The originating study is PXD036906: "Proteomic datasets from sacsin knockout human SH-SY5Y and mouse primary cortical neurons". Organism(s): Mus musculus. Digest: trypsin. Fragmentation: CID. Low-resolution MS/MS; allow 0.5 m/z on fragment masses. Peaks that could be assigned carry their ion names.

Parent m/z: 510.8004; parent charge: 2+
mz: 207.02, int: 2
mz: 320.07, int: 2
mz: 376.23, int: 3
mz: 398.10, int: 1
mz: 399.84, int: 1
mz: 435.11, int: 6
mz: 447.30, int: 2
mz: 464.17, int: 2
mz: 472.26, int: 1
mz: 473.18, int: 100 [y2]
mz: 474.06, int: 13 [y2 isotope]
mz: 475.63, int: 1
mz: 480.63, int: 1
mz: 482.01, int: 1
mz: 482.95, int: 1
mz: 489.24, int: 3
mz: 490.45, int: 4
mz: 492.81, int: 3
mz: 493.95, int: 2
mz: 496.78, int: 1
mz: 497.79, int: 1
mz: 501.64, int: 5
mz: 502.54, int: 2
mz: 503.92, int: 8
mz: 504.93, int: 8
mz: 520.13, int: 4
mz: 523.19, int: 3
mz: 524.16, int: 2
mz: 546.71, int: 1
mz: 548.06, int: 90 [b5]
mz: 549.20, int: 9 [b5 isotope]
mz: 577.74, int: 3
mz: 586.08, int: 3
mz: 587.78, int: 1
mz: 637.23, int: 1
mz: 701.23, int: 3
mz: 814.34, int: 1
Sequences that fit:
#1 [Acetyl]-YGIATPK[TMT6plex] - likely, 70%
Precursor neutral mass: 1019.586 Da